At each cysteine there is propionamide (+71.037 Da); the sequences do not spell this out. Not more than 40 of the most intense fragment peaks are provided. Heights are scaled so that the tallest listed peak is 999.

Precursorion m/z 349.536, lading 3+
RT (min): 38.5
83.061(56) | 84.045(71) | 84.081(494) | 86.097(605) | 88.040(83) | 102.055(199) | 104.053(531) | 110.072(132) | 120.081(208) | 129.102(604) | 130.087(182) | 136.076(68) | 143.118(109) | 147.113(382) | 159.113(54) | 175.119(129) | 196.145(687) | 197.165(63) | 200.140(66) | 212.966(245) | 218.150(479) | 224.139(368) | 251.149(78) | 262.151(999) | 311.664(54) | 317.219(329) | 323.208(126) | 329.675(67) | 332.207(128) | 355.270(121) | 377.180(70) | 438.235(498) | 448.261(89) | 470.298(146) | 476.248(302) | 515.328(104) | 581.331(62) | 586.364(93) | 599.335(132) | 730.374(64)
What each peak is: 86.097 -> L/I immonium, 129.102 -> y_1-H2O, 104.053 -> M immonium, 84.081 -> K-NH3 immonium, 218.150 -> y_2, 147.113 -> y_1, 317.219 -> y_3, 102.055 -> E immonium, 130.087 -> y_1-NH3, 470.298 -> b_4, 599.335 -> b_5, 355.270 -> b_3, 448.261 -> y_4, 88.040 -> D immonium, 84.045 -> E-H2O immonium, 200.140 -> y_2-H2O, 730.374 -> b_6, 581.331 -> b_5-H2O, 159.113 -> y_3^2
Proposed peptide: KLIDEMVAK
Probability correct: 0.99
Modified residues: none; Molecular formula: C46H83N11O14S; Calculated mass: 1045.5842 Da; Share of listed intensity explained: 51%; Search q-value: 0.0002; Species: Bos taurus; Measured neutral mass: 1045.586 Da; Order taken from the database: K1-I3

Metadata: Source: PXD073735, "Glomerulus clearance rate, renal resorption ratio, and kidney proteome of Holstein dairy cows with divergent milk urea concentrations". This one is from Bos taurus. Recorded for this sample: strain: German Holstein; material: kidney cortex and medulla; medium: total mixed ration, 15% crude protein. Proteolytic enzyme: trypsin. Mass spectrometer: Q Exactive HF.